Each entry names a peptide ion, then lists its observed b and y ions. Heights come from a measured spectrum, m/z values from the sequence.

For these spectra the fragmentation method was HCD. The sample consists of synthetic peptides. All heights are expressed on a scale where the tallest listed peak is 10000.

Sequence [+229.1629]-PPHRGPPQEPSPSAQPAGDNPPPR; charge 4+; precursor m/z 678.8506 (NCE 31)
233.642: 400 "y4^2" / 272.172: 200 "y2" / 359.222: 200 "b4^2" / 369.224: 800 "y3" / 441.577: 300 "b10^3" / 460.733: 4800 "y9^2" / 466.277: 3201 "y4" / 470.588: 300 "b11^3"
502.939: 300 "b12^3" / 531.949: 500 "b13^3" / 548.814: 300 "b8^2" / 555.628: 200 "b14^3" / 580.320: 1500 "y5" / 598.315: 600 "b15^3" / 613.336: 2700 "b9^2" / 652.323: 200 "y13^2"
661.862: 400 "b10^2" / 695.347: 300 "y6" / 705.378: 5698 "b11^2" / 752.369: 2400 "y7" / 753.904: 100 "b12^2" / 797.420: 3000 "b13^2" / 823.406: 1500 "y8" / 832.939: 4500 "b14^2"
896.968: 7998 "b15^2" / 920.458: 10000 "y9" / 921.442: 3899 "y18^2" / 981.013: 200 "b17^2" / 1048.517: 200 "y10" / 1067.037: 200 "b19^2" / 1124.059: 200 "b20^2" / 1225.664: 200 "b9"

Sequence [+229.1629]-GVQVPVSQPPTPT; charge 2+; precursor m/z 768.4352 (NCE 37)
217.118: 5801 "y2" / 287.192: 300 "b1" / 318.166: 400 "y3" / 386.260: 1400 "b2" / 415.219: 400 "y4" / 512.271: 6899 "y5" / 514.319: 7500 "b3" / 613.387: 10000 "b4"
710.440: 500 "b5" / 809.508: 1600 "b6" / 896.540: 1600 "b7" / 1024.599: 1899 "b8"

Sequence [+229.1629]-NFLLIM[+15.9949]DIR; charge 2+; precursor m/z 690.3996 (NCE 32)
175.119: 900 "y1" / 288.203: 10000 "y2" / 344.213: 600 "b1" / 403.230: 100 "y3" / 491.282: 600 "b2" / 604.366: 1100 "b3" / 717.450: 1600 "b4" / 776.433: 100 "y6"
830.534: 1000 "b5" / 889.518: 100 "y7" / 977.569: 100 "b6" / 1036.586: 100 "y8" / 1092.596: 1600 "b7"

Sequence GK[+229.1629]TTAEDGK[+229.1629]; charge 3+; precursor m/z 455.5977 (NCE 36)
188.642: 100 "y1^2" / 217.152: 500 "y2^2" / 274.666: 200 "y3^2" / 376.276: 2300 "y1" / 415.287: 7598 "b2" / 433.297: 10000 "y2" / 516.334: 2700 "b3" / 548.324: 7598 "y3"
617.382: 1600 "b4" / 677.367: 4600 "y4" / 688.419: 900 "b5" / 748.404: 2700 "y5" / 817.462: 200 "b6" / 849.452: 200 "y6"

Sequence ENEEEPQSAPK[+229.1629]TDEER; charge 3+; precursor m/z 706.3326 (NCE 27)
175.119: 300 "y1" / 244.093: 600 "b2" / 304.162: 600 "y2" / 373.135: 500 "b3" / 433.204: 600 "y3" / 502.178: 300 "b4" / 552.298: 3000 "y7^2" / 587.817: 900 "y8^2"
631.221: 200 "b5" / 631.333: 1600 "y9^2" / 649.279: 200 "y5" / 695.362: 500 "y10^2" / 743.889: 10000 "y11^2" / 808.410: 1400 "y12^2" / 872.931: 1100 "y13^2" / 937.452: 1000 "y14^2"
1103.589: 300 "y7" / 1261.659: 100 "y9"

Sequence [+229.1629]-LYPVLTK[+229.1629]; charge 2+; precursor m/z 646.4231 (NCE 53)
343.254: 10000 "b1" / 376.276: 2700 "y1" / 477.323: 2000 "y2" / 506.318: 2400 "b2" / 590.407: 1200 "y3" / 603.370: 300 "b3" / 689.476: 300 "y4" / 702.439: 200 "b4"
786.529: 400 "y5"

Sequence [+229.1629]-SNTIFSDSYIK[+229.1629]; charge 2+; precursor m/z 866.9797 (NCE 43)
317.202: 3799 "b1" / 376.276: 8799 "y1" / 431.245: 5298 "b2" / 489.360: 3501 "y2" / 532.293: 10000 "b3" / 645.377: 5000 "b4" / 652.423: 1300 "y3" / 739.455: 3401 "y4"
792.445: 2500 "b5" / 854.482: 900 "y5" / 879.477: 600 "b6" / 941.514: 1100 "y6" / 994.504: 3301 "b7" / 1081.536: 1200 "b8" / 1088.583: 1100 "y7" / 1201.667: 300 "y8"
1244.600: 500 "b9"

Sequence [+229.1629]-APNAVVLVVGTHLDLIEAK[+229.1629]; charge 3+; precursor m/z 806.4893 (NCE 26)
301.207: 3794 "b1" / 376.276: 6895 "y1" / 447.313: 4482 "y2" / 576.355: 7930 "y3" / 583.340: 1379 "b4" / 584.350: 4138 "y8^2" / 634.874: 1379 "y9^2" / 663.385: 3103 "y10^2"
682.409: 3103 "b5" / 689.440: 6206 "y4" / 694.417: 4827 "b12^2" / 712.919: 2069 "y11^2" / 750.959: 4138 "b13^2" / 762.453: 1379 "y12^2" / 781.477: 4827 "b6" / 802.524: 3794 "y5"
808.472: 9312 "b14^2" / 818.995: 690 "y13^2" / 865.014: 6895 "b15^2" / 894.561: 3794 "b7" / 917.551: 10000 "y6" / 921.556: 3794 "b16^2" / 986.077: 2759 "b17^2" / 993.629: 3794 "b8"
1021.596: 1379 "b18^2" / 1030.635: 6553 "y7" / 1059.130: 2413 "y18^2" / 1092.698: 2413 "b9" / 1149.719: 1724 "b10" / 1167.693: 2759 "y8" / 1250.767: 2759 "b11" / 1268.741: 1379 "y9"
1325.763: 3794 "y10" / 1424.831: 2069 "y11" / 1523.899: 345 "y12"

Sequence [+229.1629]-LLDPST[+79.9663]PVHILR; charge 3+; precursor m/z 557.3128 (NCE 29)
175.119: 600 "y1" / 269.677: 1200 "y4^2" / 288.203: 300 "y2" / 343.254: 300 "b1" / 367.737: 3101 "y6^2" / 401.287: 600 "y3" / 456.338: 500 "b2" / 538.346: 2000 "y4"
550.287: 2700 "y9^2" / 571.365: 10000 "b3" / 635.326: 300 "b9^2" / 637.414: 400 "y5" / 668.418: 300 "b4" / 734.467: 1300 "y6" / 748.410: 100 "b11^2" / 755.450: 600 "b5"